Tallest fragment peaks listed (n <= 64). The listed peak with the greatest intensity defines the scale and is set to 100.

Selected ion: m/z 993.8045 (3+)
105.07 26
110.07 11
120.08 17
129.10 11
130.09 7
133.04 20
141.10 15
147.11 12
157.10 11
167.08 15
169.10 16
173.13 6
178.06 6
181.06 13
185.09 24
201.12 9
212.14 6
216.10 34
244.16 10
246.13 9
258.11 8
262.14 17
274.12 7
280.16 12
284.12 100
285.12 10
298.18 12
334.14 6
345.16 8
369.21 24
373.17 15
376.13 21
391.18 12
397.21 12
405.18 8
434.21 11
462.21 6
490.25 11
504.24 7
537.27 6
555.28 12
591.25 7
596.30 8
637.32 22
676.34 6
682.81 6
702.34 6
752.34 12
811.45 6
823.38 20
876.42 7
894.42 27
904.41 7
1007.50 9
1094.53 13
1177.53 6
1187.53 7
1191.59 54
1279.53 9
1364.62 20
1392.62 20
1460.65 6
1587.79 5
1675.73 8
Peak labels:
110.07 imm(H)
120.08 imm(F)
129.10 y1-H2O
130.09 y1-NH3
133.04 imm(C(cam))
141.10 internal-PA-CO
147.11 y1
157.10 internal-PS-CO
167.08 internal-PS-H2O
169.10 internal-PA
173.13 internal-SI-CO
185.09 internal-PS
201.12 internal-SI
216.10 b2
246.13 internal-C[+57.0215]L-CO
258.11 internal-AAD
262.14 y2
274.12 internal-C[+57.0215]L
280.16 internal-LPS-H2O
284.12 internal-PAD
298.18 internal-LPS
334.14 internal-ADF
345.16 internal-C[+57.0215]LA
369.21 internal-PSIA
373.17 y3-H2O
376.13 b3
391.18 y3
397.21 internal-IPAD
405.18 internal-AADF
462.21 internal-HD[-18.0106]NI
490.25 y4
555.28 internal-PSIAAD
596.30 y11++
637.32 y5
752.34 y6
823.38 y7
894.42 y8
1007.50 y9
1094.53 y10
1191.59 y11
1279.53 b11
1364.62 a12
1392.62 b12
1587.79 y15
1675.73 b15
Candidate: SQC[+57.0215]LAEIEHD[-18.0106]NIPADLPSIAADFVEDK
Assignment confidence: 65%
Other candidates: SQC[+57.0215]LAEIE[-18.0106]HDNIPADLPSIAADFVEDK, probability 10%; SQC[+57.0215]LAE[-18.0106]IEHDNIPADLPSIAADFVEDK, probability 10%

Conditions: Source organism: Rattus norvegicus. Sample details: method: nanoLC-MS/MS, data-dependent acquisition, label-free. The protein sample was treated with trypsin for digestion.